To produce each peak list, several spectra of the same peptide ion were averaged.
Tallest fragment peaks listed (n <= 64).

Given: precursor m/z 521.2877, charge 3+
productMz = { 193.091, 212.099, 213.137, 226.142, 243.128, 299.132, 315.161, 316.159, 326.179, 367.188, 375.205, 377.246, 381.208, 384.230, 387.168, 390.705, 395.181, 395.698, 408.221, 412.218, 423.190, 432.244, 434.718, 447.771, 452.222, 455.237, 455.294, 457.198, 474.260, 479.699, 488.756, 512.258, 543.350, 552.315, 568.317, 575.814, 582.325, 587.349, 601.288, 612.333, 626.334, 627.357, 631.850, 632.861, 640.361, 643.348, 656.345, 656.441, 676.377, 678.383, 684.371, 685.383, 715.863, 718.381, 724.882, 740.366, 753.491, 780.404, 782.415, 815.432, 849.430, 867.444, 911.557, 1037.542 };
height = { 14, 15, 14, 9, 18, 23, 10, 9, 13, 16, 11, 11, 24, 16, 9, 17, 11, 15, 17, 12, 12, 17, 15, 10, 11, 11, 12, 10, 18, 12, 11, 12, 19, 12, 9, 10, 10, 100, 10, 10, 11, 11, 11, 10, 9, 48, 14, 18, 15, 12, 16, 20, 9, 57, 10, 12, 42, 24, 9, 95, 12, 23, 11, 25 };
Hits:
1) PNSILGLSHGFLLGH | 99%
Elemental formula: C72H112N20O19 | Calculated monoisotopic mass: 1560.8413 Da
Fragment matches:
m/z 212.10: b2
m/z 299.13: b3
m/z 315.16: int NSI
m/z 326.18: y3
m/z 390.71: y7(2+)
m/z 395.18: b4-NH3
m/z 412.22: b4
m/z 455.24: int HGFL
m/z 488.76: b10(2+)
m/z 575.81: y11(2+)
m/z 582.33: b6
m/z 643.35: y6
m/z 678.38: b7-NH3
m/z 780.40: y7
m/z 782.42: b8
m/z 849.43: y8-H2O
m/z 867.44: y8
m/z 1037.54: y10

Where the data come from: Biological source: Zea mays. Peptide fragmentation: CID.